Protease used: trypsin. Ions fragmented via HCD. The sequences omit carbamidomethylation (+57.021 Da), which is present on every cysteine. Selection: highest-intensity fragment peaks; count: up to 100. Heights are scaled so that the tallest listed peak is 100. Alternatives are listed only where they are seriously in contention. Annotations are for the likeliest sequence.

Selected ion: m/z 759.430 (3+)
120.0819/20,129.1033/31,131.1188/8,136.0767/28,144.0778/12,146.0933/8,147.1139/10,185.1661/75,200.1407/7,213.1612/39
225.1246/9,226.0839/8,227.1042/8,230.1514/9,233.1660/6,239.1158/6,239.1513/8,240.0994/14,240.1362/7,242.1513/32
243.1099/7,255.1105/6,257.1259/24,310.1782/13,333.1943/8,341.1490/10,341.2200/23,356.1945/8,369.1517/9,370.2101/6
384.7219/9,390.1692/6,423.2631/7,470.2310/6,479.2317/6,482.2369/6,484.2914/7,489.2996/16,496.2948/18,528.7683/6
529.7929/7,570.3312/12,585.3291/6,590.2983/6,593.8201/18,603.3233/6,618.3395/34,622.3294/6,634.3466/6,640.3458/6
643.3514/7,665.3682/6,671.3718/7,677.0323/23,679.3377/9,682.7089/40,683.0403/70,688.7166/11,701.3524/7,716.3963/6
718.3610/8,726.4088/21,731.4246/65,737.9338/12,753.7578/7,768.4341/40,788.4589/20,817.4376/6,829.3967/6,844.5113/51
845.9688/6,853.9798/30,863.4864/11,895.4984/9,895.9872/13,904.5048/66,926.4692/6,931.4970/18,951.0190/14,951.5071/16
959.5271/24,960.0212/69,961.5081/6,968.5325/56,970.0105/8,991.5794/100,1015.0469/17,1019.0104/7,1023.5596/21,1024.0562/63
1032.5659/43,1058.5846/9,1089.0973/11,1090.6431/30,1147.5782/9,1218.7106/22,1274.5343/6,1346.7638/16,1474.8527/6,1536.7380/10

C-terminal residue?
K = lysine.

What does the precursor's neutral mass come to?
M = (m/z − 1.00728) × 3 = 2275.268 Da.

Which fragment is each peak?
y7 991.5794, a2 185.1661, y15-NH3++ 960.0212, y14++ 904.5048, y5 731.4246, y16-NH3++ 1024.0562, y15++ 968.5325, y6 844.5113, y16++ 1032.5659, b2 213.1612, y4 618.3395, internal-LQ 242.1513, y1-H2O 129.1033, y8 1090.6431, y13++ 853.9798, y15-H2O++ 959.5271, internal-QQ 257.1259, b3 341.2200, y9 1218.7106, y16-H2O++ 1023.5596, y17+++ 726.4088, imm. F 120.0819, y12++ 788.4589, y7++ 496.2948, b10++ 593.8201, y3 489.2996, y10 1346.7638, y14-NH3++ 895.9872, y11++ 737.9338, b5 570.3312, y17++ 1089.0973, y1 147.1139, b9 1058.5846, y14-H2O++ 895.4984, internal-TK 230.1514, y2 333.1943, internal-QQV 356.1945, precursor-NH3+++ 753.7578, b9++ 529.7929, b11++ 643.3514, internal-KQQV 484.2914, y11 1474.8527, y10-NH3++ 665.3682, internal-LQQ 370.2101, b11-H2O++ 634.3466

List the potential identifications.
VLQQTMTKQQVFLLERWK (confidence 99%)